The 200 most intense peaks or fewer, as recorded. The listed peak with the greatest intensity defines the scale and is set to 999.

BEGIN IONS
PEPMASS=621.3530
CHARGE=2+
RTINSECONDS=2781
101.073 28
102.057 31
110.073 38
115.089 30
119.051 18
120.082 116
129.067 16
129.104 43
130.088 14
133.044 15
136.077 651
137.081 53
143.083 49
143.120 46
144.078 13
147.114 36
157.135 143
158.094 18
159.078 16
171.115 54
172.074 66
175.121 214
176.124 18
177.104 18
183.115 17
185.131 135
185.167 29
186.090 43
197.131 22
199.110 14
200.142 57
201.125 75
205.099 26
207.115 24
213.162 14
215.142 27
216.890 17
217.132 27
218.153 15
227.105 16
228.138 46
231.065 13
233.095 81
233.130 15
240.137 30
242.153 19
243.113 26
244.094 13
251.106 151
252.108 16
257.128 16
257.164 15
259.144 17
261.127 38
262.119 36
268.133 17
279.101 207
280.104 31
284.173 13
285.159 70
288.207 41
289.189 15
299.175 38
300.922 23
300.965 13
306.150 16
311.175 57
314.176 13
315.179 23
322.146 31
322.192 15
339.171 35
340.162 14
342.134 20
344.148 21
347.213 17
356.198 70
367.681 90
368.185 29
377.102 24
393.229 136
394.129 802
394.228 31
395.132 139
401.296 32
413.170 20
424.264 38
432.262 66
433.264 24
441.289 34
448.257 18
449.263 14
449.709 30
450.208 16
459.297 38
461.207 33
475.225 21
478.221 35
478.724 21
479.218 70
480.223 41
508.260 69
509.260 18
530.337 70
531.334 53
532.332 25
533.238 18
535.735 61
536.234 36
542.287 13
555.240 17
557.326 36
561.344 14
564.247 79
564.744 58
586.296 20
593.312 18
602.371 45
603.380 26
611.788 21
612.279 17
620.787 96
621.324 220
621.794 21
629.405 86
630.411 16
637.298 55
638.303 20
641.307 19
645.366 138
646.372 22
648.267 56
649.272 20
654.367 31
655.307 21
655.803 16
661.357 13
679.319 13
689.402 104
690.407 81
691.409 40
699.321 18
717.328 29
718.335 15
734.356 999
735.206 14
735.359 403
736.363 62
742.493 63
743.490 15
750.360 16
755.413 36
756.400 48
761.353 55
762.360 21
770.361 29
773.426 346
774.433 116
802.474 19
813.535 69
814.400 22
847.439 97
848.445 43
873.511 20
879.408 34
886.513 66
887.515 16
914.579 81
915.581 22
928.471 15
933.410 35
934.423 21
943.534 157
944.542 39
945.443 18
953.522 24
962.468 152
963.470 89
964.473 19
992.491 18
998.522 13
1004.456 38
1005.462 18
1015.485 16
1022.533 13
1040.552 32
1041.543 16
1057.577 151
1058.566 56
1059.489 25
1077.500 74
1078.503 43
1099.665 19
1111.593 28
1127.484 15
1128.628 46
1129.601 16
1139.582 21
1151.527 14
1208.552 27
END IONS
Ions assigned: 175.12 [y1 +R], 288.21 [y2 +I], 401.30 [y3 +L], 530.34 [y4 +E], 645.37 [y5 +D], 773.43 [y6 +Q], 886.51 [y7 +I], 943.53 [y8 +G], 1057.58 [y9 +N], 185.13 [b2 +LA], 299.18 [b3 +N], 356.20 [b4 +G], 158.09 [y1-NH3], 755.41 [y6-H2O], 756.40 [y6-NH3], 1040.55 [y9-NH3], 1111.59 [y10-NH3], 339.17 [b4-NH3], 157.14 [a2], 243.11 [internal ANG], 285.16 [internal NGI], 101.07 [imm(Q)], 102.06 [imm(E)], 176.12 [y1 isotope], 646.37 [y5 isotope], 774.43 [y6 isotope], 887.52 [y7 isotope], 944.54 [y8 isotope]
First choice: LANGIQDELIR
Assignment confidence: 99%
Could also be: nothing close
Molecular formula: C53H92N16O18 | Precursor error: +11.2 ppm | Bonds covered: 9 of 10 | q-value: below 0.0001 | Observed mass: 1240.691 Da | Stretches of unproven order: L1-A2
Likely co-fragmented peptide: YDDLPEDAFR, charge 2, m/z 620.78; its peaks: 279.10 [b2], 322.19 [y2], 393.23 [y3], 394.13 [b3], 508.26 [y4], 637.30 [y5], 734.36 [y6], 847.44 [y7], 962.47 [y8], 1077.50 [y9]

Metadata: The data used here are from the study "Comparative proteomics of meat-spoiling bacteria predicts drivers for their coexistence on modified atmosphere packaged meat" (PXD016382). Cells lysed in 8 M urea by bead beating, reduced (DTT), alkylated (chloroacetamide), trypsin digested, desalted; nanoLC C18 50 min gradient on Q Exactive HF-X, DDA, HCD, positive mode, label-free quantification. Sample conditions: material: bacterial cells; medium: meat simulation medium; time: exponential growth phase. The peptides come from proteins digested with trypsin. The peptide ions were fragmented by HCD; the mass spectrometer was Q Exactive HF-X.